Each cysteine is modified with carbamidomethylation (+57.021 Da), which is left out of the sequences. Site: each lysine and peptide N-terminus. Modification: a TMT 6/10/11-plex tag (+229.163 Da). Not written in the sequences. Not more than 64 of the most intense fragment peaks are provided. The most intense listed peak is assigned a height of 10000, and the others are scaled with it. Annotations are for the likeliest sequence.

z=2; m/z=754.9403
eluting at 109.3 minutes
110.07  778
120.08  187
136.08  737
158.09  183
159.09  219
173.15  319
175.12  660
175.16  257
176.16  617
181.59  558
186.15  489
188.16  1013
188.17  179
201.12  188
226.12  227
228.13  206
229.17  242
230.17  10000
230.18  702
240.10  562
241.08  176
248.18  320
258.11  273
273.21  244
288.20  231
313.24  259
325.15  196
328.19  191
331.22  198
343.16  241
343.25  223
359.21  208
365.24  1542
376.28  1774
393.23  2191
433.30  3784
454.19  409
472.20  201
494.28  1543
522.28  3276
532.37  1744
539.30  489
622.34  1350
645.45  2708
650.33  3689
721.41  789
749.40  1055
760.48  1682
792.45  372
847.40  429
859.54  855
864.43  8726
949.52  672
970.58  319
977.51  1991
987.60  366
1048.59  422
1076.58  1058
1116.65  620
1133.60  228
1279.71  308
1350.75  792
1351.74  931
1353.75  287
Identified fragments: Imm-Y (136.08), int(QV) (228.13), cleaved tag (230.17), int(EQ-H2O) (240.10), int(EQ) (258.11), int(VDL) (328.19), int(QVD) (343.16), a1 (365.24), y1 (376.28), b1 (393.23), y2 (433.30), int(EQVD) (472.20), a2 (494.28), b2 (522.28), y3 (532.37), a3 (622.34), y4 (645.45), b3 (650.33), a4 (721.41), b4 (749.40), y5 (760.48), b5-NH3 (847.40), y6 (859.54), b5 (864.43), a6 (949.52), y7-NH3 (970.58), b6 (977.51), y7 (987.60), a7 (1048.59), b7 (1076.58), y8 (1116.65), b8 (1133.60)
Interpretation: YEQVDLVGK (0.99)
Cleavages seen: 8 of 8
Order taken from the database: none

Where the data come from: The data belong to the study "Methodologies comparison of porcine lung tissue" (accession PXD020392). The sample comes from Sus scrofa domesticus. Sample conditions: material: lung tissue; tmt mix: control and hydrogen sulfide inhalation lung samples; fraction: fraction 4. The peptides result from digestion with trypsin. Measured on Orbitrap Fusion Lumos (HCD).